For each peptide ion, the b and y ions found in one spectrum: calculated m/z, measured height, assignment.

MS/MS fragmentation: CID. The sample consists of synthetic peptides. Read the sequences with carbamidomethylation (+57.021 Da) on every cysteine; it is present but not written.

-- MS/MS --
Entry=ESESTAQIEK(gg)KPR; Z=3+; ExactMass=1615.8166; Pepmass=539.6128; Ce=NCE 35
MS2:
636.357,999 = y10++
542.317,480 = y8++
592.841,470 = y9++
506.799,240 = y7++
442.769,230 = y6++
700.878,100 = y11++
321.706,90 = y4++
386.227,90 = y5++
272.172,50 = y2+
217.082,30 = b2+
642.405,30 = y4+
200.637,20 = y3++
400.267,20 = y3+
534.204,20 = b5+
771.447,20 = y5+
884.531,20 = y6+
744.394,10 = y12++

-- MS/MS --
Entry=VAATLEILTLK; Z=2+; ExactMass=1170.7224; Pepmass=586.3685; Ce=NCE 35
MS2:
1001.624,999 = y9+
361.245,969 = y3+
716.455,809 = y6+
811.492,669 = b8+
829.539,529 = y7+
930.587,470 = y8+
474.329,300 = y4+
456.282,290 = b5+
698.408,220 = b7+
501.316,180 = y9++
343.198,130 = b4+
1072.661,130 = y10+
242.150,100 = b3+
260.197,80 = y2+
171.113,70 = b2+
912.540,50 = b9+
1025.624,40 = b10+
415.273,30 = y7++
536.834,30 = y10++
465.797,20 = y8++

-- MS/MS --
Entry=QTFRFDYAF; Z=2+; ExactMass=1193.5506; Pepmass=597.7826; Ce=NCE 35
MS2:
515.214,999 = y4+
1029.479,340 = b8+
958.442,200 = b7+
479.725,170 = b7++
237.123,150 = y2+
795.378,100 = b6+
965.452,80 = y7+
400.187,70 = y3+
533.283,60 = b4+
662.282,40 = y5+
230.114,30 = b2+
267.145,30 = b4++
398.193,30 = b6++
533.753,30 = y8++
818.383,30 = y6+
377.182,20 = b3+
680.352,10 = b5+

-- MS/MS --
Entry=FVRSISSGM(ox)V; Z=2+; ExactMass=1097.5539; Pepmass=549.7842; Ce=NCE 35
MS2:
491.245,999 = b9++
603.361,809 = b5+
690.393,490 = b6+
496.207,470 = y5+
834.447,360 = b8+
852.424,330 = y8+
777.425,270 = b7+
403.245,250 = b3+
409.175,230 = y4+
696.323,160 = y7+
981.482,160 = b9+
265.122,130 = y2+
322.143,130 = y3+
247.144,80 = b2+
417.727,80 = b8++
490.277,60 = b4+
609.291,30 = y6+
426.716,20 = y8++
476.250,20 = y9++

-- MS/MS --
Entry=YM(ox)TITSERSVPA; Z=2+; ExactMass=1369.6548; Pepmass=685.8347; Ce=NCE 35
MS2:
1184.562,999 = b10+
592.784,160 = b10++
641.311,160 = b11++
846.432,60 = y8+
1060.563,60 = y10+
658.352,50 = y6+
525.238,40 = b4+
626.285,40 = b5+
311.106,30 = b2+
499.734,30 = b8++
412.154,20 = b3+
529.309,20 = y5+
543.250,20 = b9++
604.303,20 = y11++
745.384,20 = y7+
959.516,20 = y9+
1085.493,20 = b9+
530.785,10 = y10++
842.360,10 = b7+
998.461,10 = b8+

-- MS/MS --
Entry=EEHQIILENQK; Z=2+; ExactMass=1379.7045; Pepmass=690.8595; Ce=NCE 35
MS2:
561.817,999 = y9++
744.425,571 = y6+
631.341,523 = y5+
857.509,428 = y7+
637.294,285 = b5+
985.568,285 = y8+
389.214,238 = y3+
518.257,238 = y4+
750.378,238 = b6+
626.338,190 = y10++
396.151,143 = b3+
524.210,143 = b4+
863.462,143 = b7+
992.505,143 = b8+
617.807,48 = b10++

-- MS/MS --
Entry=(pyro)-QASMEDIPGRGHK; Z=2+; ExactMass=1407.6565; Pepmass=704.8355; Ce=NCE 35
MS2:
651.369,999 = y6+
764.453,350 = y7+
645.218,340 = b6+
530.192,180 = b5+
401.149,150 = b4+
382.730,140 = y7++
631.783,120 = b12++
879.480,100 = y8+
1262.558,100 = b12+
554.316,60 = y5+
1068.478,50 = b10+
326.188,40 = y6++
758.303,40 = b7+
1008.522,40 = y9+
1125.499,40 = b11+
270.108,30 = b3+
440.243,30 = y8++
613.801,30 = y11++
341.193,20 = y3+
497.294,20 = y4+
504.765,20 = y9++
570.285,20 = y10++

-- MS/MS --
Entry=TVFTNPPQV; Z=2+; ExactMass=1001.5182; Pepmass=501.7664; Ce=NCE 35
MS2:
440.250,999 = y4+
563.282,661 = b5+
343.198,350 = y3+
885.446,156 = b8+
757.388,78 = b7+
449.239,65 = b4+
802.409,65 = y7+
201.123,52 = b2+
554.293,52 = y5+
348.192,39 = b3+
655.341,39 = y6+
246.145,26 = y2+
660.335,26 = b6+